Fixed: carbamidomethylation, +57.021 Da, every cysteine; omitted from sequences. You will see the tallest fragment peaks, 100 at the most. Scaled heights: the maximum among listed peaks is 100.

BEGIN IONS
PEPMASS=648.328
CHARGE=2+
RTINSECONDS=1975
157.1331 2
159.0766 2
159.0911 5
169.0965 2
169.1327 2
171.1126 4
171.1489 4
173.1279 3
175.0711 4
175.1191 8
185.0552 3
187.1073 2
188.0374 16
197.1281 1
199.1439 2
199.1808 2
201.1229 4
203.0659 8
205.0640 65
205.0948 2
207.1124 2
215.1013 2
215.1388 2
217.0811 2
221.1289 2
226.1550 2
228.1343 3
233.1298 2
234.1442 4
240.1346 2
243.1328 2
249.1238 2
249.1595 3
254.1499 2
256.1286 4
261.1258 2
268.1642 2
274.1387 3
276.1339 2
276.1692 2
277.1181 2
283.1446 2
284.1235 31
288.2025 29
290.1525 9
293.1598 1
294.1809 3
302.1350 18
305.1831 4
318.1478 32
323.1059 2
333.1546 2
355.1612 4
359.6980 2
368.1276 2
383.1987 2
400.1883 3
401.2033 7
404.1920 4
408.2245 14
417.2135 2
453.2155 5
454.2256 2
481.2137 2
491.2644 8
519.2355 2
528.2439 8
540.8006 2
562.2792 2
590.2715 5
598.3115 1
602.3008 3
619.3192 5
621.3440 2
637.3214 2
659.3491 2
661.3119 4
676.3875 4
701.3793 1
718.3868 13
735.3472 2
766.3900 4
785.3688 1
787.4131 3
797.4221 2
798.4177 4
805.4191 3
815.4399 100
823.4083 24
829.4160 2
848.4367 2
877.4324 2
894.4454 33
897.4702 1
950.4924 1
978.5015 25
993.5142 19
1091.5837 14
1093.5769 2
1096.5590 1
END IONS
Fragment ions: 175.1191 [y1]; 288.2025 [y2]; 718.3868 [y6]; 359.6980 [y6²⁺]; 815.4399 [y7]; 408.2245 [y7²⁺]; 978.5015 [y8]; 1091.5837 [y9]; 205.0640 [b2]; 318.1478 [b3]; 481.2137 [b4]; 797.4221 [y7-H2O]; 798.4177 [y7-NH3]; 254.1499 [b3-CH4SO]; 417.2135 [b4-CH4SO]; 290.1525 [a3]; 453.2155 [a4]; 233.1298 [internal M[+15.9949]I-CO]; 261.1258 [internal M[+15.9949]I]; 528.2439 [internal PPFAD]
Call: GM[+15.9949]IYPPFADIR
Conf.: 99%
Modified residues: oxidation on M2
Chemical formula: C60H90N14O16S
Bonds covered: 6 of 10
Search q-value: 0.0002
Precursor neutral mass: 1294.641 Da
Order not shown by the fragments: G1-M2, P6-D9

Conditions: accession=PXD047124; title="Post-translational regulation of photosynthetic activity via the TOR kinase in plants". The material is from Nicotiana benthamiana. Sample conditions: material: leaf; treatment: biotin labelling; time: 30 min; extract: streptavidin enrichment of biotinylated proteins. Proteins were proteolysed with trypsin. MS2 spectra: HCD, acquired on Q Exactive.